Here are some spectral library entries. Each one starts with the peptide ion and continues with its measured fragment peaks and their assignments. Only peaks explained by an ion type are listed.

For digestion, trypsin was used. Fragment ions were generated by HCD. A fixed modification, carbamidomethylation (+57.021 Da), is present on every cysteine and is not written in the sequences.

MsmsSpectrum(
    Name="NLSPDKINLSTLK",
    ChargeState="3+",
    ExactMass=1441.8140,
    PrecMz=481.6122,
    mzs=np.array([129.1026, 130.0866, 147.1131, 157.0976, 173.1289, 183.1131, 185.0925, 187.1446, 197.1287, 200.1397, 201.1235, 211.1081, 213.0873, 215.1391, 228.1347, 244.1296, 260.1977, 282.1092, 297.1558, 298.1391, 300.1192, 315.1666, 341.1824, 341.2183, 361.2449, 376.8922, 428.2149, 448.2778, 454.2669, 458.7953, 516.3090, 556.3261, 561.3622, 564.8352, 608.3512, 675.4048, 768.4257, 770.4760, 788.4885, 916.5819, 1031.6110]),
    intensities=np.array([64, 21, 31, 14, 5, 26, 10, 2, 2, 100, 10, 22, 14, 7, 38, 5, 14, 6, 3, 2, 10, 9, 10, 2, 9, 6, 4, 16, 7, 8, 8, 2, 9, 30, 30, 30, 5, 2, 30, 16, 15]),
    annotation=["y1-18", "y1-17", "y1", "internal SP-28", "internal LS-28", "internal LS-18", "internal SP", "internal TL-28", "internal TL-18", "a2", "internal LS", "b2-17", "internal PD", "internal TL", "b2", "internal DK", "y2", "internal SPD-18", "b3-18", "b3-17", "internal SPD", "b3", "internal PDK", "internal INL", "y3", "y10^3", "internal SPDK", "y4", "internal PDKI", "y8^2", "y9^2", "y10-17^2", "y5", "y10^2", "y11^2", "y6", "b7", "y7-18", "y7", "y8", "y9"]
)
Estimated confidence: very high

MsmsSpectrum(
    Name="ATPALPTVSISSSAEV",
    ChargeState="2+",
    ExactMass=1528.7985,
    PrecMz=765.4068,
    mzs=np.array([102.0552, 118.0865, 145.0974, 173.0922, 229.1185, 242.1499, 247.1292, 252.1345, 270.1448, 280.1656, 282.1813, 288.1195, 298.1762, 313.1867, 323.1715, 333.1400, 341.1820, 375.1510, 383.2291, 385.2079, 426.2709, 436.2554, 454.2658, 480.2805, 498.2920, 579.2617, 579.3497, 585.3226, 733.4240, 751.4332, 779.3749, 1076.5470]),
    intensities=np.array([8, 13, 15, 24, 100, 11, 14, 25, 31, 24, 81, 16, 16, 8, 12, 9, 68, 13, 15, 23, 20, 50, 56, 32, 11, 8, 23, 10, 21, 15, 8, 21]),
    annotation=["imm. E", "y1", "a2", "b2", "y2-18", "a3", "y2", "b3-18", "b3", "internal PTV-18", "internal PAL", "internal SAE", "internal PTV", "a4", "b4-18", "internal SSSA", "b4", "internal SSAE", "internal TPAL", "internal PTVS", "a5", "b5-18", "b5", "internal PALPT", "internal PTVSI", "y6", "internal PALPTV", "internal PTVSIS", "b8-18", "b8", "y8", "y11"]
)
Estimated confidence: very high

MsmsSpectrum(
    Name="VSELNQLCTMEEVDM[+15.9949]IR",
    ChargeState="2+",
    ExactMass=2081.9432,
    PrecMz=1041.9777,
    mzs=np.array([169.0970, 175.1190, 217.0817, 243.1091, 288.2033, 298.1396, 316.1501, 330.1660, 356.1928, 371.2398, 435.2386, 543.2756, 550.2661, 649.3323, 654.3099, 671.3354, 767.3944, 778.3716, 784.4169, 843.4181, 907.4213, 1038.4518, 1075.5134, 1139.5090, 1235.5342, 1282.5128, 1299.5355, 1348.6226, 1412.6173, 1540.6730, 1590.7196]),
    intensities=np.array([21, 16, 15, 16, 11, 46, 36, 17, 15, 16, 19, 13, 21, 21, 17, 22, 14, 18, 14, 14, 44, 16, 38, 73, 82, 12, 100, 51, 49, 16, 15]),
    annotation=["b2-18", "y1", "internal SE", "internal NQ", "y2", "b3-18", "b3", "internal SEL", "internal LNQ", "y3-64", "y3", "b5", "y4", "y5", "b6-17", "b6", "b7-17", "y6", "b7", "y7-64", "y7", "y8", "y9-64", "y9", "y10-64", "y10-17", "y10", "y11-64", "y11", "y12", "y13-64"]
)
Estimated confidence: very high

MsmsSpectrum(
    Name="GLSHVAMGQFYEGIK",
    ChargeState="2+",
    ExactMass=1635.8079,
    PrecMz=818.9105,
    mzs=np.array([110.0716, 120.0812, 129.1023, 130.0865, 136.0759, 147.1129, 201.1232, 225.0983, 237.1354, 317.2185, 324.1665, 367.2090, 377.1939, 395.2036, 466.2772, 494.2715, 609.3193, 696.3493, 941.4696, 1072.5121, 1143.5524, 1242.6128]),
    intensities=np.array([56, 12, 34, 11, 14, 27, 32, 25, 8, 13, 8, 32, 27, 52, 52, 29, 11, 10, 15, 30, 100, 32]),
    annotation=["imm. H", "imm. F", "y1-18", "y1-17", "imm. Y", "y1", "internal LS", "internal SH", "internal HV", "y3", "internal SHV", "a4", "b8^2", "b4", "a5", "b5", "y5", "b7", "y8", "y9", "y10", "y11"]
)
Estimated confidence: very high